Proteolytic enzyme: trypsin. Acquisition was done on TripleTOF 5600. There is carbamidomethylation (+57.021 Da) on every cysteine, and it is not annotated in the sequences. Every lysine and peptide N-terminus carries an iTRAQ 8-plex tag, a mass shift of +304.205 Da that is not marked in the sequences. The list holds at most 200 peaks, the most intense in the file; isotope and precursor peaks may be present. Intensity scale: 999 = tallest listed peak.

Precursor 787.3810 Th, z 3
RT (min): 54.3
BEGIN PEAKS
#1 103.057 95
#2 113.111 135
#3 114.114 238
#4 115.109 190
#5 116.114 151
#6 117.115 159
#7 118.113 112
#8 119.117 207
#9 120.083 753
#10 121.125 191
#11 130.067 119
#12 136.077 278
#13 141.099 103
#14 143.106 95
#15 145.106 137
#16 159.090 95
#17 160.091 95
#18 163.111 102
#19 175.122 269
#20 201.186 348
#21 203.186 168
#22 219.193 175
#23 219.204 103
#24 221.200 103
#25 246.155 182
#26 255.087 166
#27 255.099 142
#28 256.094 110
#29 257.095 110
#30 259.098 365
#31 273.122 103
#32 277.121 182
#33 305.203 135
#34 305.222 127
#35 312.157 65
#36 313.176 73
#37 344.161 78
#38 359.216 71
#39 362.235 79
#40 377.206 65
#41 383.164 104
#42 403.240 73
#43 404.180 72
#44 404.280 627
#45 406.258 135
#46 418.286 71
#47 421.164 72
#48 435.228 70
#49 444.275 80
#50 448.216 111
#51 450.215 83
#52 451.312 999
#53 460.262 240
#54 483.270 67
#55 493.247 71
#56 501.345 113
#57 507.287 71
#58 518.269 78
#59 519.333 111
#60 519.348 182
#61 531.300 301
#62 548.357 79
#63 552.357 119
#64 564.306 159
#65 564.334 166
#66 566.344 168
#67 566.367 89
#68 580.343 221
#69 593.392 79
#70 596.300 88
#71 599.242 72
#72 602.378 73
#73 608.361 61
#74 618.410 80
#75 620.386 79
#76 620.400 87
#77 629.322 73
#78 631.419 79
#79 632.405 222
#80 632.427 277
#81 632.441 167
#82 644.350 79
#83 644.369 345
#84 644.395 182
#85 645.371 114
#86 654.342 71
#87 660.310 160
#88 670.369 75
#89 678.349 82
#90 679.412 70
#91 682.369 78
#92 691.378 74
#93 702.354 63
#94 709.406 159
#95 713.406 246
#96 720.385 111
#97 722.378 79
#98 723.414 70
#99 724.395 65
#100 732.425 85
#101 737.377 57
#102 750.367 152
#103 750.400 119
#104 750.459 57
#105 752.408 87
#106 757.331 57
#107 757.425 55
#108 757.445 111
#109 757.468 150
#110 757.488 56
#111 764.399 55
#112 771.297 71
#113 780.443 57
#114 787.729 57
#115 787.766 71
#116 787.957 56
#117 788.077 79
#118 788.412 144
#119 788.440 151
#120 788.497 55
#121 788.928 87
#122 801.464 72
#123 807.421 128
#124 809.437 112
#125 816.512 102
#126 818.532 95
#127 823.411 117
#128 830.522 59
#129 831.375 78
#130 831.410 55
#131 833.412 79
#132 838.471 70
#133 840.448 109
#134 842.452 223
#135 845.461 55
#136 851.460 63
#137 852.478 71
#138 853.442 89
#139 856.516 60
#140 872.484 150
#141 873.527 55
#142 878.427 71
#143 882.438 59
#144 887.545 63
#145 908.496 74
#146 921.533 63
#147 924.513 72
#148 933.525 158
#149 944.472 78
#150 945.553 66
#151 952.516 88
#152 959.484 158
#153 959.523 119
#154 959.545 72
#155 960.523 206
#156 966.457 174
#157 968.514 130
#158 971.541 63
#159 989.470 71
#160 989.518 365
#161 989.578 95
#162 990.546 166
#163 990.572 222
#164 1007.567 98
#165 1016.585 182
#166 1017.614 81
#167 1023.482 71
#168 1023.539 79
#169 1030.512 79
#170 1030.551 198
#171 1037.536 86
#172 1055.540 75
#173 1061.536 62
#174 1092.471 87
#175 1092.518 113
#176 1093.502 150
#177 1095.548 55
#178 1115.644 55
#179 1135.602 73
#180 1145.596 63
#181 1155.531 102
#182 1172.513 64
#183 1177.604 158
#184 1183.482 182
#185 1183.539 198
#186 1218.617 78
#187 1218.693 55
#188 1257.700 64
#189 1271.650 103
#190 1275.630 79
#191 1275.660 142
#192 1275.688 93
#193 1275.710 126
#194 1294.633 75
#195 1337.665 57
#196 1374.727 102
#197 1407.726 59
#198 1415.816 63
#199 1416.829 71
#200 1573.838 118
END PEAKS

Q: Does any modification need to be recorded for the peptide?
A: No, none.

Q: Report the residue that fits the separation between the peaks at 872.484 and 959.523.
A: Difference 87.039, in line with serine (S) (residue mass 87.032).

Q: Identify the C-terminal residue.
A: Residue: arginine (R).

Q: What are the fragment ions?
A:
ion	m/z
b(1)	404.280
y(6)	644.369
y(1)	175.122
reporter	114.114
reporter	119.117
b(7)	1183.539
y(10)	1030.551
reporter	115.109
b(5)	966.457
b(2)	564.306
reporter	117.115
y(11)	1177.604
reporter	116.114
y(7)	757.468
y(8)	872.484
reporter	113.111
y(9)	959.523
b(3)	750.400
y(6) isotope	645.371
reporter	118.113
y(2)-NH3	273.122
immonium W	159.090
b(4)-H2O	833.412
b(6)	1023.482
y(12)	1337.665

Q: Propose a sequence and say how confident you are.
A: {"VCWTDGCFASDILAGIDR": 0.99}

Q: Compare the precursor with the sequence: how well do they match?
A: By calculation the m/z is 787.3821, which means an error of -1.3 ppm.

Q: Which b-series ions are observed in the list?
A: b1, b2, b3, b5, b6 and b7.

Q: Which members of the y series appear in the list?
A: y1, y6, y7, y8, y9, y10, y11 and y12.

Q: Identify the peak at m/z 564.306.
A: Ion: b(2). m/z: 564.306. Corresponds to the first 2 residues (VC), charge 1+.